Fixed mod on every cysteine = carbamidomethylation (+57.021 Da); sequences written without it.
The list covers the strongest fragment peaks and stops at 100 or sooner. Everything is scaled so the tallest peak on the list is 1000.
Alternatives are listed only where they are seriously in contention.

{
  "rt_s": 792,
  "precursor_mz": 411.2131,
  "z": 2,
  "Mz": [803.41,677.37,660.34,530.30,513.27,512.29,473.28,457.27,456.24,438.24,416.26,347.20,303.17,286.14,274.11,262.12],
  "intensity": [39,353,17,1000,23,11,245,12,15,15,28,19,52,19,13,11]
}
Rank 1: GSFGGIGAR
Confidence: 0.99
Molecular formula: C35H56N12O11 | Theoretical neutral mass: 820.4192 Da | Precursor mass error: -9.1 ppm | Bond coverage: 5 of 8 | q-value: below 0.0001 | From protein: Mitochondrial phosphate carrier protein (PDIGIT_LOCUS9679, A0A9W4XT27) | Organism: Periconia digitata | Order taken from the database: G1-S2, G7-R9
Ions assigned: 530.30 y6 | 677.37 y7 | 473.28 y5 | 303.17 y3 | 416.26 y4 | 513.27 y6-17 | 286.14 y3-17 | 660.34 y7-17 | 274.11 b3-18 | 262.12 int FGG

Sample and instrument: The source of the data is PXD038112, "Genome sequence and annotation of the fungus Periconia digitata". Sample source (organism): Periconia digitata. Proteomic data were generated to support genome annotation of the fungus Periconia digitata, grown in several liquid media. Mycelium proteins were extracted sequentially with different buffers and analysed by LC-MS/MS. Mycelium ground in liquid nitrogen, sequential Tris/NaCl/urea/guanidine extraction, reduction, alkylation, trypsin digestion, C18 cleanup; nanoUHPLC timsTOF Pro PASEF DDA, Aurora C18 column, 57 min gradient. Recorded for this sample: strain: Y3 (CNCM I-4278); material: mycelium. Digestion: trypsin. MS instrument: timsTOF Pro.